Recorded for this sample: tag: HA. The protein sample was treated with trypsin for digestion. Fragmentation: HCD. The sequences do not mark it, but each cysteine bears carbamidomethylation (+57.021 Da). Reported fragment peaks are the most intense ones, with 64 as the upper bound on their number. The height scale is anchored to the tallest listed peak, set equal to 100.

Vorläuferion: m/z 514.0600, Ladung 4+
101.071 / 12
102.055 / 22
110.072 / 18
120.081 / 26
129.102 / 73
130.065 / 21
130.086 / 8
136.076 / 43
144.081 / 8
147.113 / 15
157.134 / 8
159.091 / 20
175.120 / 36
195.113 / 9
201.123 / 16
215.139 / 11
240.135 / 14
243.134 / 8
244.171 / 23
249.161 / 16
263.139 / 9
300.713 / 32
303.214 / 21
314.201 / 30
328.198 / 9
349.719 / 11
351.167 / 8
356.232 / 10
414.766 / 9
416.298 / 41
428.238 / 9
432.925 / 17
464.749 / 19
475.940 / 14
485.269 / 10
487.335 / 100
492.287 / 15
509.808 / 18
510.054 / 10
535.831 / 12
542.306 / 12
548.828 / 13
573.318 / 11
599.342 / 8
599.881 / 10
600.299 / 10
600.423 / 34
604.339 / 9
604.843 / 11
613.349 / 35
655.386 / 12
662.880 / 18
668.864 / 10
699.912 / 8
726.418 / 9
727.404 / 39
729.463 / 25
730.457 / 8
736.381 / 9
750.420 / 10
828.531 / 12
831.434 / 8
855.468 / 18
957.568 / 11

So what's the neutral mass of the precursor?
2052.211 Da. Working: subtract the proton mass 1.00728 from the m/z, then multiply by 4.

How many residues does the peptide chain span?
The peptide is 17 residues long.

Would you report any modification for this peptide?
No, there is none to report.

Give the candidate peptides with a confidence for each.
{"RKQELAEKLEVEIAIKR": 0.99}

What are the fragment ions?
175.120  y1
303.214  y2
416.298  y3
487.335  y4
244.171  y4++
600.423  y5
300.713  y5++
729.463  y6
828.531  y7
414.766  y7++
957.568  y8
535.831  y9++
599.881  y10++
699.912  y12++
542.306  b4
655.386  b5
328.198  b5++
726.418  b6
855.468  b7
428.238  b7++
492.287  b8++
548.828  b9++
613.349  b10++
662.880  b11++
727.404  b12++
485.269  b12+++
356.232  y6-H2O++
263.139  b4-NH3++
604.339  b10-H2O++
604.843  b10-NH3++
509.808  p-NH3++++
215.139  int EL-CO
243.134  int EL
101.071  imm(Q)
102.055  imm(E)
510.054  p-NH3++++ M+1